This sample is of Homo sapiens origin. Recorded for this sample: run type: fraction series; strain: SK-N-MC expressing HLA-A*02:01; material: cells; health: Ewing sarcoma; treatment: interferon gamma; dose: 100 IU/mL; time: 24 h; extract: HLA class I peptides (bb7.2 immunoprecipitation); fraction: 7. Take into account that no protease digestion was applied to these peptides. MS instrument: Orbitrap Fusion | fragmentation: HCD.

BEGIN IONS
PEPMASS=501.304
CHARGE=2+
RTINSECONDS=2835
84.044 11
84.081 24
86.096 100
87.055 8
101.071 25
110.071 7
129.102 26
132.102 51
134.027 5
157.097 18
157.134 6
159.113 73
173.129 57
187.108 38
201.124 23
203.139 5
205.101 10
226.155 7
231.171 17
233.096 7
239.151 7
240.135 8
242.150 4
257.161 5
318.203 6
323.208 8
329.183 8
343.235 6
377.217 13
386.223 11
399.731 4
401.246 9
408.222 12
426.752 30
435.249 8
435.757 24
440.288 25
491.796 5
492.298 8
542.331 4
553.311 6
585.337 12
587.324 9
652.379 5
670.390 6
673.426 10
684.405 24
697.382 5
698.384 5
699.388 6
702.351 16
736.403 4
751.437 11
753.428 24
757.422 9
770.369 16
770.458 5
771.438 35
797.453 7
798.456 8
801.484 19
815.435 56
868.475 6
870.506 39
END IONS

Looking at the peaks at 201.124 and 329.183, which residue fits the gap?
Gap: 128.059 | Match: glutamine (Q) | Residue mass: 128.059

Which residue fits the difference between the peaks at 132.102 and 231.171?
Gap of 99.069 observed, consistent with residue mass 99.068 for valine (V).

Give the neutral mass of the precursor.
1000.593 Da. Working: subtract the proton mass 1.00728 from the m/z, then multiply by 2.

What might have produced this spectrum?
1. SLQKQVSVL [secure, 99%]

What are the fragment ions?
  84.044 Q-NH3 immonium
  84.081 K-NH3 immonium
  86.096 L/I immonium
  101.071 Q immonium
  132.102 y1
  159.113 internal VS-CO
  173.129 a2
  187.108 internal VS
  201.124 b2
  231.171 y2
  242.150 internal LQ
  257.161 internal QK
  318.203 y3
  329.183 b3
  377.217 b7-H2O 2+
  386.223 b7 2+
  401.246 y7 2+
  426.752 b8-H2O 2+
  435.757 b8 2+
  492.298 parent-H2O 2+
  585.337 b5
  673.426 y6
  684.405 b6
  753.428 b7-H2O
  771.438 b7
  801.484 y7
  870.506 b8